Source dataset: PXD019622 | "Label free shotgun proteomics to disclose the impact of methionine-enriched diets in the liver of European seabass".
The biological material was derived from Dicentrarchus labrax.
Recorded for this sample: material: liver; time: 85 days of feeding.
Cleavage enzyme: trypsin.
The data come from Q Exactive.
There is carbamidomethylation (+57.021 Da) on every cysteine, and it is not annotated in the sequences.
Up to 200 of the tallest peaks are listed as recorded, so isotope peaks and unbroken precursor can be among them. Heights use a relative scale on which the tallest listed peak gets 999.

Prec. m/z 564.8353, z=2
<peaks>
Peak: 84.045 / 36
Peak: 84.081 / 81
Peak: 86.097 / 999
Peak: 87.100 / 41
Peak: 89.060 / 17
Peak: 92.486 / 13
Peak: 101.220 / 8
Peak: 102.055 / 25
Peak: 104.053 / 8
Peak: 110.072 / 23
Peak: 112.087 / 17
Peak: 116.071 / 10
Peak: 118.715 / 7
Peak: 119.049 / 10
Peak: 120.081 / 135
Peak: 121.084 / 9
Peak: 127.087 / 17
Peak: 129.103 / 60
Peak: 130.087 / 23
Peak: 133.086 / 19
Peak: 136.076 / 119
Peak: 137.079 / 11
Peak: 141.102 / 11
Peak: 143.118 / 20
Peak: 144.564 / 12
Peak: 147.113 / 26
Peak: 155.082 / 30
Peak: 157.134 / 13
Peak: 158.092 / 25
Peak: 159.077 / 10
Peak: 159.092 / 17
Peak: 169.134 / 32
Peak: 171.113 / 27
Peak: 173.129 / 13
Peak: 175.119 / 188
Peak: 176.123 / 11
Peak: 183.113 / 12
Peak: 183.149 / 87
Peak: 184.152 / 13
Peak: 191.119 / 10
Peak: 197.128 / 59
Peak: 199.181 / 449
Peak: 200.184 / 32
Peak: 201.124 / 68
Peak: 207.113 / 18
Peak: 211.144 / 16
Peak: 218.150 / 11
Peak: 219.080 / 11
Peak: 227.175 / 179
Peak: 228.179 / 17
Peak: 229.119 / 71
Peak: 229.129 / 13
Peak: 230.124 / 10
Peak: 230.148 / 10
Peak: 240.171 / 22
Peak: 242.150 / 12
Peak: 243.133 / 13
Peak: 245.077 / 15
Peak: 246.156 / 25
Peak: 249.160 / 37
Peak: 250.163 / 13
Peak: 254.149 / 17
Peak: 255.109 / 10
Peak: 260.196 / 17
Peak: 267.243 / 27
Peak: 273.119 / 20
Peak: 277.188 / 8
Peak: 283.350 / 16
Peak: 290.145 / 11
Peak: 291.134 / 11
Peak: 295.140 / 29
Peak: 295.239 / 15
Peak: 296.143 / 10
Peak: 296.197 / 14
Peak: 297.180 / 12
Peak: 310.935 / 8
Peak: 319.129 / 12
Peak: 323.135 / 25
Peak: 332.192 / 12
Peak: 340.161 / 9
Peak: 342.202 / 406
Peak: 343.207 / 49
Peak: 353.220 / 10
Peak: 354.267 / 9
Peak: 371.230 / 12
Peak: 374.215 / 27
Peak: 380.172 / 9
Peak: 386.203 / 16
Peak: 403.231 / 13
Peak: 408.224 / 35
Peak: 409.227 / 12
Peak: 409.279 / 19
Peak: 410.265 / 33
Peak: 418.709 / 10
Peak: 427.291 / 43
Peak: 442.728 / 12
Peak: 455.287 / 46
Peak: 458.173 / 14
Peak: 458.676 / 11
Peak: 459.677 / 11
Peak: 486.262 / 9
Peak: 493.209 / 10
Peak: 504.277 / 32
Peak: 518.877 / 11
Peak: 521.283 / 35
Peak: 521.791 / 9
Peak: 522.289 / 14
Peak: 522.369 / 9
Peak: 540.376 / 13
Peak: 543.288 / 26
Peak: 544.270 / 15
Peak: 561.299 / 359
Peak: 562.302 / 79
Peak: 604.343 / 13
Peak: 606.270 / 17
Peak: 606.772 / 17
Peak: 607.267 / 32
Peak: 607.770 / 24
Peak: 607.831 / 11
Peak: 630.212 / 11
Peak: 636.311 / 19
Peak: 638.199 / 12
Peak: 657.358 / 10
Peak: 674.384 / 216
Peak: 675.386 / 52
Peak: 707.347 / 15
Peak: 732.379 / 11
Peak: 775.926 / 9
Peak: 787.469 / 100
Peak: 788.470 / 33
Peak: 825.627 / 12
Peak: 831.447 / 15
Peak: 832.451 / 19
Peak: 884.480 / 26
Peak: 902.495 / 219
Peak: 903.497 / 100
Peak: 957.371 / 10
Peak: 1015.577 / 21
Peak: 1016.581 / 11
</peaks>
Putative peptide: LLDLLGTLDR
Match confidence: very high, 99%
Alternatives: none close
Calculated mass: 1127.6550 Da
Mass error: +0.9 ppm
Matched intensity: 67%
Cleavages seen: 9 of 9
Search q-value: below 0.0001
From protein: Serine/threonine-protein phosphatase 2A activator (ptpa, A0A8C4EYI6)
Location: 91-100
Protein's organism: Dicentrarchus labrax
Measured neutral mass: 1127.656 Da
Ions assigned:
- 175.119: y1
- 290.145: y2
- 403.231: y3
- 504.277: y4
- 561.299: y5
- 674.384: y6
- 787.469: y7
- 902.495: y8
- 1015.577: y9
- 227.175: b2
- 342.202: b3
- 455.287: b4
- 158.092: y1-NH3
- 273.119: y2-NH3
- 386.203: y3-NH3
- 486.262: y4-H2O
- 543.288: y5-H2O
- 544.270: y5-NH3
- 657.358: y6-NH3
- 884.480: y8-H2O
- 199.181: a2
- 427.291: a4
- 143.118: int LG-CO
- 159.077: int GT
- 171.113: int LG
- 201.124: int LD-CO
- 229.119: int LD
- 86.097: immonium L/I
- 112.087: immonium R-NH3
- 87.100: immonium L/I isotope
- 176.123: y1 isotope
- 200.184: a2 isotope
- 228.179: b2 isotope
- 230.124: int LD isotope
- 343.207: b3 isotope
- 562.302: y5 isotope
- 675.386: y6 isotope
- 788.470: y7 isotope
- 903.497: y8 isotope
- 1016.581: y9 isotope